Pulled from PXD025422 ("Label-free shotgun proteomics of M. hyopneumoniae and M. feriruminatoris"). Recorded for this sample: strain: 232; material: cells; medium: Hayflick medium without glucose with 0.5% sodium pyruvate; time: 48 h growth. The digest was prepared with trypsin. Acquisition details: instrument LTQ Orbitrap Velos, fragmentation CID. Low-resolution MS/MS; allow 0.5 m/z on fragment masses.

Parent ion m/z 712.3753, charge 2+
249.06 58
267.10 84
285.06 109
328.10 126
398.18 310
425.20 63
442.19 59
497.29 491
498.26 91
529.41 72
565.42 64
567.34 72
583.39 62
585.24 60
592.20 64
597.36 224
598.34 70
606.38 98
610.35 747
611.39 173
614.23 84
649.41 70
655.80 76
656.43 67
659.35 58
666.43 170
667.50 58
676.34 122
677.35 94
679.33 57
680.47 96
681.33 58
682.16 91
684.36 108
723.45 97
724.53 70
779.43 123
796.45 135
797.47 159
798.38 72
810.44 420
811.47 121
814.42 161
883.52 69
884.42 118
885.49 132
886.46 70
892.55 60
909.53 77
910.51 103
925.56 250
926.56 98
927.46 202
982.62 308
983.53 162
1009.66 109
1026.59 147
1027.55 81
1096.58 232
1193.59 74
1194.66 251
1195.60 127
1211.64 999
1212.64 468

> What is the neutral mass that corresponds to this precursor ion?
Subtract 1.00728 from the m/z and multiply the result by 2: 1422.736 Da.

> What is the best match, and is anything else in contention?
IVDNGDSIIVIEH (prob. 0.99)

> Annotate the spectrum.
mz,ion
285.06,y2
398.18,y3
497.29,y4
610.35,y5
723.45,y6
810.44,y7
925.56,y8
982.62,y9
1096.58,y10
1211.64,y11
606.38,y11 2+
655.80,y12 2+
328.10,b3
442.19,b4
614.23,b6
814.42,b8
927.46,b9
1026.59,b10
267.10,y2-H2O
1193.59,y11-H2O
1194.66,y11-NH3
425.20,b4-NH3
684.36,b7-NH3
796.45,b8-H2O
797.47,b8-NH3
909.53,b9-H2O
910.51,b9-NH3
597.36,b6-NH3 or y11-H2O 2+
498.26,y4 isotope
611.39,y5 isotope
798.38,b8-NH3 isotope
811.47,y7 isotope
926.56,y8 isotope
983.53,y9 isotope
1027.55,b10 isotope
1195.60,y11-NH3 isotope
1212.64,y11 isotope